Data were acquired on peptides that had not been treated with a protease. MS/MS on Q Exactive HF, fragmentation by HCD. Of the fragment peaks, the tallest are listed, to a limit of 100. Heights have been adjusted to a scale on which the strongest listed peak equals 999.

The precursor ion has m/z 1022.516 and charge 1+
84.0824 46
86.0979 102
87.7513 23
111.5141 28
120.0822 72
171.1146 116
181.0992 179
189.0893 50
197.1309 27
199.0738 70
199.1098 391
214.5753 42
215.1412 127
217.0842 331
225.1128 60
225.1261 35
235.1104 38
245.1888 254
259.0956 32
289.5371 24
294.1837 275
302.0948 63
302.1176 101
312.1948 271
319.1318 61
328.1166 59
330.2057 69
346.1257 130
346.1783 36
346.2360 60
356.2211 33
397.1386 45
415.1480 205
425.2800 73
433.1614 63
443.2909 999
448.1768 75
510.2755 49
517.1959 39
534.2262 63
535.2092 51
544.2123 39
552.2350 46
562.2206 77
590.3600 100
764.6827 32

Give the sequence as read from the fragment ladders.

The precursor sits at m/z 1022.516 with charge 1+, so the neutral mass is 1021.509 Da.

The y-ion series, read from the C-terminus, with a start of 19.018 (water plus a proton):
y2 245.1888: +226.1710 = a mass that would fit L/I + L/I
y3 346.2360: +101.0472 = T
y4 443.2909: +97.0549 = P
y5 590.3600: +147.0691 = F
The gap from the last y ion to the whole peptide (MH+) is 432.16, which corresponds to a gap, left open

b series read N-terminus first; origin at a proton (1.007):
b2 217.0842: +216.0769 = possibly C + L/I, or D + T, or E + S (order not shown)
b3 346.1257: +129.0415 = E
b4 433.1614: +87.0357 = S

Together the steps give [216.0769]ESFPT[226.1710], with each open stretch written as its mass.

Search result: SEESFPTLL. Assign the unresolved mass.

216.0769 Da is SE, whose residues add up to 216.075.
226.1710 Da is LL, whose residues add up to 226.168.
The peptide's calculated mass is 1021.497 Da.

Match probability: 0.99
Peak labels: 86.0979 is immonium L/I | 120.0822 is immonium F | 171.1146 is int. PT-CO | 181.0992 is int. PT-H2O | 189.0893 is a2 | 197.1309 is int. TL-H2O | 199.1098 is int. PT | 215.1412 is int. TL | 217.0842 is b2 | 235.1104 is int. SF | 245.1888 is y2 | 259.0956 is int. EE | 294.1837 is int. PTL-H2O | 312.1948 is int. PTL | 346.1257 is b3 | 346.1783 is int. FPT | 346.2360 is y3 | 415.1480 is b4-H2O | 425.2800 is y4-H2O | 433.1614 is b4 | 443.2909 is y4 | 562.2206 is b5-H2O | 590.3600 is y5